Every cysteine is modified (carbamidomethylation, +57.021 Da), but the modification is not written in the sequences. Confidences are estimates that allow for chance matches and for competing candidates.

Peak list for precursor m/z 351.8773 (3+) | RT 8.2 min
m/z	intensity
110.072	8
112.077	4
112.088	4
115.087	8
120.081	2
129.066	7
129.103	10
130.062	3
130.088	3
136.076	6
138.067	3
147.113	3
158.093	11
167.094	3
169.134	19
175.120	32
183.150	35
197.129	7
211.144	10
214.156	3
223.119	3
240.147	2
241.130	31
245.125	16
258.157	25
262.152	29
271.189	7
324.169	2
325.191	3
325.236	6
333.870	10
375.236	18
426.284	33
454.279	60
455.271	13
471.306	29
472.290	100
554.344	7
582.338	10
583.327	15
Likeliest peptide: TRPVQPISR
Est. probability: 99%
Precursor mass error: +0.9 ppm; Matched intensity: 78%; Backbone bonds with an ion: 6 of 8; Protein match: Scleritin (I1VRM5)
Ion assignments:
110.072	8	unassigned
112.077	4	unassigned
112.088	4	Imm-R-NH3
115.087	8	unassigned
120.081	2	unassigned
129.066	7	unassigned
129.103	10	unassigned
130.062	3	unassigned
130.088	3	unassigned
136.076	6	unassigned
138.067	3	unassigned
147.113	3	unassigned
158.093	11	y1-NH3+
167.094	3	unassigned
169.134	19	PV-CO internal
175.120	32	y1+
183.150	35	PI-CO internal
197.129	7	PV internal
211.144	10	PI internal
214.156	3	unassigned
223.119	3	unassigned
240.147	2	b2-H2O+
241.130	31	b2-NH3+
245.125	16	y2-NH3+
258.157	25	b2+
262.152	29	y2+
271.189	7	unassigned
324.169	2	unassigned
325.191	3	PVQ internal
325.236	6	unassigned
333.870	10	unassigned
375.236	18	y3+
426.284	33	a4+
454.279	60	b4+
455.271	13	unassigned
471.306	29	unassigned
472.290	100	y4+
554.344	7	a5+
582.338	10	b5+
583.327	15	y5-NH3+

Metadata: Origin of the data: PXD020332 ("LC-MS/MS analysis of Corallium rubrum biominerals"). Sample species: Corallium rubrum. Sample conditions: material: axial skeleton; extract: soluble organic matrix (acetic acid soluble); setting: aquarium-cultured colonies, 18 °C seawater. Digestion was done with trypsin. The peptides were measured on Q Exactive HF.